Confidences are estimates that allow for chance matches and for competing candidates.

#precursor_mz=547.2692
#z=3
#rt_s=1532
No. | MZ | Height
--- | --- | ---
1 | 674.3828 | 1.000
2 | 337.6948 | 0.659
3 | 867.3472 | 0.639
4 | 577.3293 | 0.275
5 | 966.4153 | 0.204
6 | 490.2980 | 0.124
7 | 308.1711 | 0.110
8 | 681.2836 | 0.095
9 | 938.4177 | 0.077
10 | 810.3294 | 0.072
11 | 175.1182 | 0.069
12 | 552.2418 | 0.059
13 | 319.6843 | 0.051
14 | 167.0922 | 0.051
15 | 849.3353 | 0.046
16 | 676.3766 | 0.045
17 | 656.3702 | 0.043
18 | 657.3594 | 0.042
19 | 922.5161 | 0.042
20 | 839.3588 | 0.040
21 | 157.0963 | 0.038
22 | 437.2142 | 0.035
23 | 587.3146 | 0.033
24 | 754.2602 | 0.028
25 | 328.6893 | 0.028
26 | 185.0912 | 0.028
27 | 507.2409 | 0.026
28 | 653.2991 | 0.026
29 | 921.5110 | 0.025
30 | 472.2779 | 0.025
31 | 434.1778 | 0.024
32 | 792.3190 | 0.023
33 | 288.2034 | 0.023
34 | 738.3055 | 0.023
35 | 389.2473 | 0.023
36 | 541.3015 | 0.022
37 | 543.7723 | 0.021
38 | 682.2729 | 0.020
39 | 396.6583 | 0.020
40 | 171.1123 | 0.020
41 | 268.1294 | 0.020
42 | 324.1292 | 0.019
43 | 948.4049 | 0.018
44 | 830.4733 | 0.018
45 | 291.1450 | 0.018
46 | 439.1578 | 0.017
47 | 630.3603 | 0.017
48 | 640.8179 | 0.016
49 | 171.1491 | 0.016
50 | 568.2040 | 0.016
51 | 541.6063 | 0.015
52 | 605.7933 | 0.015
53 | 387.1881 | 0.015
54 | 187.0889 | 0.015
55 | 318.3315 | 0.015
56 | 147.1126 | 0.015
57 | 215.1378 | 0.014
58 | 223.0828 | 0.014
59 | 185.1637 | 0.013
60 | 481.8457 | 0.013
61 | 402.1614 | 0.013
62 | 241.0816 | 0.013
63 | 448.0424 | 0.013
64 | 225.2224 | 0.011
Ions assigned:
y(1)	175.1182
y(2)	288.2034
y(3)	389.2473
y(4)	490.2980
y(5)	577.3293
y(6)	674.3828
y(6)++	337.6948
y(8)	830.4733
b(1)	171.1123
b(2)	308.1711
b(3)	437.2142
b(4)	552.2418
b(5)	681.2836
b(6)	810.3294
b(7)	867.3472
b(7)++	434.1778
b(8)	966.4153
y(6)-H2O	656.3702
y(6)-NH3	657.3594
y(6)-H2O++	328.6893
b(6)-H2O	792.3190
b(6)-H2O++	396.6583
b(7)-H2O	849.3353
b(8)-H2O	948.4049
a(8)	938.4177
int(GV)	157.0963
int(PS)	185.0912
int(TL)	215.1378
int(PSTT)	387.1881
Best candidate: [+57.0215]-LHEDEEGVPSTTLR (leaning, 70%); or LH[+57.0215]EDEEGVPSTTLR (doubtful, 20%)
Neutral mass: 1638.786 Da

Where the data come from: Sample species: Arabidopsis thaliana. Purified TPLATE complex crosslinked with DSSO in solution, reduced, alkylated, Trypsin/LysC digested; nanoLC on 50 cm μPAC C18 column, Orbitrap Fusion Lumos data-dependent acquisition with stepped HCD. Cleavage enzyme: trypsin.